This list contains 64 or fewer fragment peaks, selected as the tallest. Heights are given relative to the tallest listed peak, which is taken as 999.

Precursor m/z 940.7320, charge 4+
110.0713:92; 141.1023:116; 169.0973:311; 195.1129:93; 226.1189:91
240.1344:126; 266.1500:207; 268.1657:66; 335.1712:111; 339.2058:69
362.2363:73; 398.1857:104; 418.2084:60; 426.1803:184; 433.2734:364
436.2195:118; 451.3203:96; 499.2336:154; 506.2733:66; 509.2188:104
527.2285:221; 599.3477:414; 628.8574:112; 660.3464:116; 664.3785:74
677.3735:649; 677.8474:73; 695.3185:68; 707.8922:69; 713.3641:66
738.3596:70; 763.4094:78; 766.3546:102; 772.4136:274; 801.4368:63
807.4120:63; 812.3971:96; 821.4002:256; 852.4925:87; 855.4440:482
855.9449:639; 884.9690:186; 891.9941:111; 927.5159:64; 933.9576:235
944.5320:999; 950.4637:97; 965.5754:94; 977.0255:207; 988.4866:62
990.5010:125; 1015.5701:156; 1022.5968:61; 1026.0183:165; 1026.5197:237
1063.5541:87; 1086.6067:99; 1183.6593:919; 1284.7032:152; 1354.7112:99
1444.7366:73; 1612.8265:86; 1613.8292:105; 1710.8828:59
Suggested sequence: (+304.21)-GAPS(+79.97)PGVLGPHASEPQLAPPAC(+57.02)TPAAPAVPGPPGPR, probability 99%
Elemental formula: C158[13C]7H261N44[15N]2O50PS | Calculated mass: 3758.8929 Da | Precursor error: +1.6 ppm | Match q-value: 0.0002 | Protein: Serine/threonine-protein kinase PAK 4 (PAK4, O96013) | Species: Homo sapiens | Measured neutral mass: 3758.899 Da | Residues whose order the peaks leave open: P3-V7, G9-H11, S13-E14, P15-Q16, P20-A21, P27-V29, P30-R36
Marked peaks:
- 110.0713: H immonium
- 141.1023: internal AP-CO
- 169.0973: internal AP
- 195.1129: internal PP
- 226.1189: internal PQ
- 240.1344: internal PAA
- 266.1500: internal APP
- 268.1657: internal LGP
- 339.2058: internal PQL
- 362.2363: b1
- 426.1803: internal PPAC(+57.02)
- 433.2734: b2
- 506.2733: y5-NH3
- 527.2285: internal PPAC(+57.02)T
- 599.3477: b4-H3PO4
- 628.8574: b11-H3PO4 2+
- 660.3464: y7-NH3
- 664.3785: b12-H3PO4 2+
- 677.3735: y7
- 677.8474: b11 2+
- 707.8922: b13-H3PO4 2+
- 713.3641: b12 2+
- 772.4136: b14-H3PO4 2+
- 812.3971: b14-H2O 2+
- 821.4002: b14 2+
- 852.4925: b7-H3PO4
- 855.4440: y18 2+
- 855.9449: y18 2+ 13C
- 884.9690: b16-H3PO4 2+
- 933.9576: b16 2+
- 944.5320: y10
- 950.4637: b7
- 965.5754: b8-H3PO4
- 977.0255: b18-H3PO4 2+
- 990.5010: b17 2+
- 1015.5701: y11
- 1022.5968: b9-H3PO4
- 1026.0183: b18 2+
- 1026.5197: b18 2+ 13C
- 1063.5541: b8
- 1086.6067: y12
- 1183.6593: y13
- 1284.7032: y14
- 1444.7366: y15
- 1612.8265: y17
- 1613.8292: y17 13C

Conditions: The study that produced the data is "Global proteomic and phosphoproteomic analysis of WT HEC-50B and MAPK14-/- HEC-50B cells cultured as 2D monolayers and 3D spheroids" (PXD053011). Taxon: Homo sapiens. Digest: trypsin. Instrument and fragmentation method: Orbitrap Exploris 480, HCD.